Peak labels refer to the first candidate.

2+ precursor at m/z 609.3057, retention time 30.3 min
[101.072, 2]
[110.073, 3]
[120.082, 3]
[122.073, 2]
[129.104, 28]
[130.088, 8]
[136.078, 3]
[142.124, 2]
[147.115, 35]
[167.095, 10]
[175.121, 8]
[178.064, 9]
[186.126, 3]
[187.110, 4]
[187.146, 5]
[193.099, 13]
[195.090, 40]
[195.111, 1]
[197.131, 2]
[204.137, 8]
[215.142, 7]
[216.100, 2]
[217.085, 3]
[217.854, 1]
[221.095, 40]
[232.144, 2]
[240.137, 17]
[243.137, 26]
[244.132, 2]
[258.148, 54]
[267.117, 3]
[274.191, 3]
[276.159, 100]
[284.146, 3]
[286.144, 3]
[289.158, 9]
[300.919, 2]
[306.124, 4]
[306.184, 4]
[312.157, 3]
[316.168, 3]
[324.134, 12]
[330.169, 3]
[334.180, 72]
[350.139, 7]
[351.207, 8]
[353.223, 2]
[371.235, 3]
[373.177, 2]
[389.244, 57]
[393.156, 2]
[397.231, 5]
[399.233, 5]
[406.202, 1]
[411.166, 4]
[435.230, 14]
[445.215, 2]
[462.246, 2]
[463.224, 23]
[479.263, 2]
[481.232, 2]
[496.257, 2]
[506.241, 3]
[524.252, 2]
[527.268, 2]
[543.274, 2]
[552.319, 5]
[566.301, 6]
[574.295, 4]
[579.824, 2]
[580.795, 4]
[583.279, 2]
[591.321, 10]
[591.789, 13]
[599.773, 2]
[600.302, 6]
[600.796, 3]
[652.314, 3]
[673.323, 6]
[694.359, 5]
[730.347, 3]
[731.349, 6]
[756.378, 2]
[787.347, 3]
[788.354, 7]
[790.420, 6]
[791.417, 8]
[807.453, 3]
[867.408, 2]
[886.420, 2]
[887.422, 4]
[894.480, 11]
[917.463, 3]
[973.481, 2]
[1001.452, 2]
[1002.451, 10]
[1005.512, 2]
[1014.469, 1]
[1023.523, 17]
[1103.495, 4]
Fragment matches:
- 147.115: y1 +K
- 204.137: y2 +G
- 351.207: y3 +F
- 479.263: y4 +Q
- 566.301: y5 +S
- 694.359: y6 +Q
- 807.453: y7 +I
- 894.480: y8 +S
- 1023.523: y9 +E
- 580.795: y10++ +H
- 195.090: b2 +GH
- 324.134: b3 +E
- 411.166: b4 +S
- 524.252: b5 +I
- 652.314: b6 +Q
- 867.408: b8 +SQ
- 1014.469: b9 +F
- 129.104: y1-H2O
- 130.088: y1-NH3
- 186.126: y2-H2O
- 187.110: y2-NH3
- 334.180: y3-NH3
- 790.420: y7-NH3
- 1005.512: y9-H2O
- 306.124: b3-H2O
- 393.156: b4-H2O
- 506.241: b5-H2O
- 167.095: a2
- 496.257: a5
- 600.302: parent-H2O++
- 600.796: parent-NH3++
- 312.157: internal ESI-H2O
- 330.169: internal ESI
- 101.072: imm Q
- 110.073: imm H
- 120.082: imm F
Peptide: GHESIQSQFGK
Assignment confidence: 99%
Modified residues: none; Intensity explained: 37%; Bond coverage: 10 of 10; Stretches of unproven order: none

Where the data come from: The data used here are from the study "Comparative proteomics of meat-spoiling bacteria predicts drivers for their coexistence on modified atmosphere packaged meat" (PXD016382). Experimental condition: material: bacterial cells; medium: meat simulation medium; time: exponential growth phase. Peptides were generated by digestion with trypsin. MS/MS on Q Exactive HF-X, fragmentation by HCD.